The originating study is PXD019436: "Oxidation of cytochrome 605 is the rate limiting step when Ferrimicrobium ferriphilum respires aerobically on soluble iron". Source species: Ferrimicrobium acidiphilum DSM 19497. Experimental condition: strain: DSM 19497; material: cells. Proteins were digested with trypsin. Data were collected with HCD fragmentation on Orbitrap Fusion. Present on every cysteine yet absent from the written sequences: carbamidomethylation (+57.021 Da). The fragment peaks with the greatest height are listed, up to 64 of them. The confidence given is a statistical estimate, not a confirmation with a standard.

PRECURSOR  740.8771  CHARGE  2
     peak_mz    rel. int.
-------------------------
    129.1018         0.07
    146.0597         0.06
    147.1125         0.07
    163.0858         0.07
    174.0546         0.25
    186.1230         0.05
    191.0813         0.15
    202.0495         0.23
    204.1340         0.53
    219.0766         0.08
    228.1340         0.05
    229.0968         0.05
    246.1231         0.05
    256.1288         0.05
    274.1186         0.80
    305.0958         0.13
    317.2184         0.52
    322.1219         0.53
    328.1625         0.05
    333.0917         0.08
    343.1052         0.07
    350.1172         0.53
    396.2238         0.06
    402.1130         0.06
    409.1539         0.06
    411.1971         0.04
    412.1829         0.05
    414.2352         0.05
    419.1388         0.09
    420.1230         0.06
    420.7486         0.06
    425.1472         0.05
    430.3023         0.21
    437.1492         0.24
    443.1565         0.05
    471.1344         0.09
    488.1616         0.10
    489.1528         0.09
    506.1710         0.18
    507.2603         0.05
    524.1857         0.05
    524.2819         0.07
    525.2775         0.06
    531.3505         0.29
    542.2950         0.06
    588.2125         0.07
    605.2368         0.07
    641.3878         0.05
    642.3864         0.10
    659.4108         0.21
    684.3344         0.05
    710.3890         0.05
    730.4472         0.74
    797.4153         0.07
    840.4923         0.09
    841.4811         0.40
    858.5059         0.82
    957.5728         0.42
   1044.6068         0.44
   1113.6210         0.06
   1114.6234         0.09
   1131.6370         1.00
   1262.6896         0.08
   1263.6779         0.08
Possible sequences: {"W[Dioxidation]MSSVQAQTILGK": "90%"}
PTMs: dioxidation on W1; Chemical formula: C64H105N17O21S; Cleavages seen: 12 of 12; Precursor neutral mass: 1479.740 Da; Order not shown by the fragments: none
Fragment assignments: 147.11 -> y1 | 204.13 -> y2 | 317.22 -> y3 | 430.30 -> y4 | 531.35 -> y5 | 659.41 -> y6 | 730.45 -> y7 | 858.51 -> y8 | 957.57 -> y9 | 1044.61 -> y10 | 1131.64 -> y11 | 1262.69 -> y12 | 350.12 -> b2 | 437.15 -> b3 | 524.19 -> b4 | 129.10 -> y1-H2O | 186.12 -> y2-H2O | 642.39 -> y6-NH3 | 840.49 -> y8-H2O | 841.48 -> y8-NH3 | 420.75 -> y8-H2O 2+ | 1113.62 -> y11-H2O | 419.14 -> b3-H2O | 506.17 -> b4-H2O | 605.24 -> b5-H2O | 191.08 -> a1 | 322.12 -> a2 | 409.15 -> a3 | 228.13 -> internal VQ | 328.16 -> internal QAQ | 414.24 -> internal AQTI